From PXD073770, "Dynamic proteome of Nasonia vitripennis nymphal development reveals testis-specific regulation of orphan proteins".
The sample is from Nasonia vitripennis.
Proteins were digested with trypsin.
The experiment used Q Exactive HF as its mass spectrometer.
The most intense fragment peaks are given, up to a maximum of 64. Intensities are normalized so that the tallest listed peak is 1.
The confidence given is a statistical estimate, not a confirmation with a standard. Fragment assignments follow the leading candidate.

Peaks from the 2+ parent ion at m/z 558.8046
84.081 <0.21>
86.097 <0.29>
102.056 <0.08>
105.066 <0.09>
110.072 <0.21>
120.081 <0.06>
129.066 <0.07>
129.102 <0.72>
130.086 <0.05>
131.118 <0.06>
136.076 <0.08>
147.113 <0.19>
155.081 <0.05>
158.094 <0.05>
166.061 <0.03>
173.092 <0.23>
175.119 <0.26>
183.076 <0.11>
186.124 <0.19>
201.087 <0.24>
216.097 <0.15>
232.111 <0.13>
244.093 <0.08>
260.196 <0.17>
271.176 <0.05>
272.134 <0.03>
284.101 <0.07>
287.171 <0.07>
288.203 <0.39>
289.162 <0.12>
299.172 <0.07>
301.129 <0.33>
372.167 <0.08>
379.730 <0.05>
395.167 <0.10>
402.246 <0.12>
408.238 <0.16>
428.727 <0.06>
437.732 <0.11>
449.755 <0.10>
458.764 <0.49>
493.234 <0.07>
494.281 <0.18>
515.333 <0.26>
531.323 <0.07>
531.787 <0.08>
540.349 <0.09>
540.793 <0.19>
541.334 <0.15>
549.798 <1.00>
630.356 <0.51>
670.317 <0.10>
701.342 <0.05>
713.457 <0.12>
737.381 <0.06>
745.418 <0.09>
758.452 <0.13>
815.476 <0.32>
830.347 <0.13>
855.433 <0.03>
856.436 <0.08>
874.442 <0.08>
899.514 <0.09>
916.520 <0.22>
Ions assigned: p-18^2+ 549.798 | y5 630.356 | y8^2+ 458.764 | y7 815.476 | immonium L/I 86.097 | y1 175.119 | y4 515.333 | b2 201.087 | a2 173.092 | y8 916.520 | immonium K-17 84.081 | GK internal 186.124 | y9^2+ 494.281 | y7^2+ 408.238 | y6 758.452 | y2 289.162 | y3 402.246 | b2-18 183.076 | y8-18^2+ 449.755 | a1 102.056 | TGK internal 287.171 | y1-17 158.094 | y6^2+ 379.730 | y2-17 272.134
Top candidate: EATGKDLINR (almost certain, 99%)
Modified residues: none; Elemental formula: C46H81N15O17; Calculated mass: 1115.5935 Da; Error: +1.0 ppm; Matched intensity: 53%; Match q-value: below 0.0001; Protein match: ATP-citrate synthase (100119651, A0A7M7H182); Location: 8-17; Species: Nasonia vitripennis; Order not shown by the fragments: none